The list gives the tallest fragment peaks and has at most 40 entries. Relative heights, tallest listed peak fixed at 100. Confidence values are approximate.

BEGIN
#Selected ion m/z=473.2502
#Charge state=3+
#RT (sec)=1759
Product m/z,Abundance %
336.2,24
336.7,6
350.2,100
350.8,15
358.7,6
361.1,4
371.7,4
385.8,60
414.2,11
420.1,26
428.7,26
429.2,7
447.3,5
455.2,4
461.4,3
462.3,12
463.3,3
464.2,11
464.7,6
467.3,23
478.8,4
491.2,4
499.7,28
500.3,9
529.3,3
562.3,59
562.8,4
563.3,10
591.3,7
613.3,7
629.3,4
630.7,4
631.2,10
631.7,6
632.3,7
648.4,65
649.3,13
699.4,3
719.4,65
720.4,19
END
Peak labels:
  361.1 y3 +SVR
  462.3 y4 +T
  591.3 y5 +E
  648.4 y6 +G
  719.4 y7 +A
  428.7 y8^2 +H
  464.2 y9^2 +A
  499.7 y10^2 +A
  491.2 b2 +[TMTpro]-DA
  562.3 b3 +A
  699.4 b4 +H
  350.2 b4^2
  385.8 b5^2 +A
  414.2 b6^2 +G
  478.8 b7^2 +E
  529.3 b8^2 +T
  467.3 p-H2O^3
  649.3 y6 M+1
  720.4 y7 M+1
Call: [TMTpro]-DAAHAGETSVR
Confidence: almost certain, 99%
Molecular formula: C52[13C]7H97N17[15N]2O21
Calculated monoisotopic mass: 1416.7282 Da
Precursor error: +0.4 ppm
Intensity explained: 76%
Cleavages seen: 8 of 10
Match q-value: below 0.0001
Protein match: 4-carboxymuconolactone decarboxylase domain/alkylhydroperoxidase AhpD family core domain protein (KY5_3316c, A0A291QA64)
Location: 60-70
Organism: Streptomyces formicae
Observed mass: 1416.729 Da
Residues the ladder does not order: S9-R11

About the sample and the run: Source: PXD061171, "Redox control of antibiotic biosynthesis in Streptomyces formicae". In terms of species, the sample is from Streptomyces formicae. The sample: material: whole-cell biomass; medium: SFM agar; time: 5 days growth. Digestion enzyme: trypsin. Spectra were acquired by CID fragmentation; the instrument was Orbitrap Eclipse. Fragment tolerance: 0.5 m/z.